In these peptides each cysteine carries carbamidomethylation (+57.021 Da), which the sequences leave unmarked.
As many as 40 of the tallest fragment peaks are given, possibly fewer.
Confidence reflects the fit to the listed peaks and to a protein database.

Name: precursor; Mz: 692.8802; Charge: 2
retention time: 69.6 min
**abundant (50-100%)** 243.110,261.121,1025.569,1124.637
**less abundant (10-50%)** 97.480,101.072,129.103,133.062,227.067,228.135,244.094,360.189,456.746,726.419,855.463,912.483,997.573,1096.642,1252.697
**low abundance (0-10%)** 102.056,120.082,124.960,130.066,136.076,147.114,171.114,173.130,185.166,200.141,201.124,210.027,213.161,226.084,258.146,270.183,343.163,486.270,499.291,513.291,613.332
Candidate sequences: {"VLRDELEGLVQN": 0.99}
Modified residues: none
Molecular formula: C59H101N17O21
Monoisotopic mass: 1383.7358 Da
Precursor error: +7.3 ppm
Intensity explained: 84%
Observed mass: 1383.746 Da
Termini: one end was not made by the enzyme
Order taken from the database: V1-L2, R3-E5
What each peak is:
b(9)	1025.57
b(10)	1124.64
y(2)-H2O	243.11
y(2)	261.12
y(2)-NH3	244.09
b(8)	912.48
internal-VQ	228.14
a(10)	1096.64
b(7)	855.46
a(9)	997.57
y(1)	133.06
Q immonium	101.07
b(6)	726.42
b(8)++	456.75
b(11)	1252.70
y(3)	360.19
b(9)++	513.29
y(3)-NH3	343.16
a(2)	185.17
internal-GL	171.11
E immonium	102.06
internal-GLV	270.18
b(2)	213.16
b(5)	613.33
internal-VQ-CO	200.14

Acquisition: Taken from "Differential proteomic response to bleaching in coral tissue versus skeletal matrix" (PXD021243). Recorded for this sample: organism: Montipora capitata; material: skeletal matrix; treatment: non-bleached. enzyme=trypsin. Fragmentation: HCD; instrument: Q Exactive.